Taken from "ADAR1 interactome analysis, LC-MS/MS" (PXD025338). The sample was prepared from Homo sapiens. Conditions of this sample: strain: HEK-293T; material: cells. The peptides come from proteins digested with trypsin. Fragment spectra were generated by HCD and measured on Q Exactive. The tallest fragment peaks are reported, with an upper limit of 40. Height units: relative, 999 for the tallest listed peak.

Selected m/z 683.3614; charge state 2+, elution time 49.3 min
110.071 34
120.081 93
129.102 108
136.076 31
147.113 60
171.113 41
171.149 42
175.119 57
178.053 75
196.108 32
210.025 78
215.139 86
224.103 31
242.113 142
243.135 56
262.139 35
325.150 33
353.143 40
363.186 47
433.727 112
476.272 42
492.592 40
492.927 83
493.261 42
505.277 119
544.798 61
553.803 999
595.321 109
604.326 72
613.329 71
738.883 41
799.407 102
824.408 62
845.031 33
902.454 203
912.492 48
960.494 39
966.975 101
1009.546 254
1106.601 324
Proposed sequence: GTTPPIWHLTDK (almost certain)
PTMs: none
Calculated monoisotopic mass: 1364.7089 Da
Error: -0.4 ppm
Matched intensity: 68%
Bonds covered: 10 of 11
From protein: Double-stranded RNA-specific adenosine deaminase (ADAR, P55265)
Neutral mass: 1364.708 Da
Peptide ends: one end was not made by the enzyme
Stretches of unproven order: G1-T2
Annotation:
110.071 34 immonium H
120.081 93 none
129.102 108 y1-H2O
136.076 31 none
147.113 60 y1
171.113 41 none
171.149 42 none
175.119 57 none
178.053 75 none
196.108 32 none
210.025 78 none
215.139 86 LT internal
224.103 31 none
242.113 142 b3-H2O
243.135 56 none
262.139 35 y2
325.150 33 none
353.143 40 none
363.186 47 y3
433.727 112 none
476.272 42 y4
492.592 40 none
492.927 83 none
493.261 42 b9-H2O^2+
505.277 119 y8^2+
544.798 61 y9-H2O^2+
553.803 999 y9^2+
595.321 109 y5-H2O
604.326 72 y10^2+
613.329 71 y5
738.883 41 none
799.407 102 y6
824.408 62 none
845.031 33 none
902.454 203 none
912.492 48 y7
960.494 39 none
966.975 101 none
1009.546 254 y8
1106.601 324 y9